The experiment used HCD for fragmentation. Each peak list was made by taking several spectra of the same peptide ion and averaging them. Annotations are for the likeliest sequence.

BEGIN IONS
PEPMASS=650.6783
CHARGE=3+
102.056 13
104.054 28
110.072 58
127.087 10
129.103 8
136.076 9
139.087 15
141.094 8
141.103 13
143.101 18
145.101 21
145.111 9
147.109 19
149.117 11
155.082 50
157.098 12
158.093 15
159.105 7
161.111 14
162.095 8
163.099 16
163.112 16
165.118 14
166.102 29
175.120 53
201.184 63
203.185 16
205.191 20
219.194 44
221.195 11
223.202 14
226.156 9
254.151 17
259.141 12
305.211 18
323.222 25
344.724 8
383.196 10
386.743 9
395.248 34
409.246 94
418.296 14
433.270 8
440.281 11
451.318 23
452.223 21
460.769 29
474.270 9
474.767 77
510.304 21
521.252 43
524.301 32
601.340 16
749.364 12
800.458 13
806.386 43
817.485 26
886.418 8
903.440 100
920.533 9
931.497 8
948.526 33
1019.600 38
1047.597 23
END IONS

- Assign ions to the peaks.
  175.120 y1, 521.252 y5, 749.364 y7, 806.386 y8, 903.440 y9, 452.223 y9(2+), 418.296 b1, 344.724 b3(2+), 817.485 b4, 409.246 b4(2+), 948.526 b5, 474.767 b5(2+), 1047.597 b6, 524.301 b6(2+), 601.340 b8(2+), 158.093 y1-NH3, 259.141 y2-NH3, 886.418 y9-NH3, 800.458 b4-NH3, 931.497 b5-NH3, 920.533 a5, 1019.600 a6, 127.087 internal PG-CO, 129.103 internal GV-CO, 155.082 internal PG, 157.098 internal GV, 254.151 internal VPG, 383.196 internal PGVE, 102.056 immonium E, 104.054 immonium M, 305.211 cleaved tag

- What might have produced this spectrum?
  [iTRAQ8plex]-IRNEMVPGVEGGMTR
ID confidence: 99%
Close rivals: none found

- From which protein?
  Aconitate hydratase A (acnA, P25516), residues 726 to 740.

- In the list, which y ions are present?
  y1, y5, y7, y8 and y9.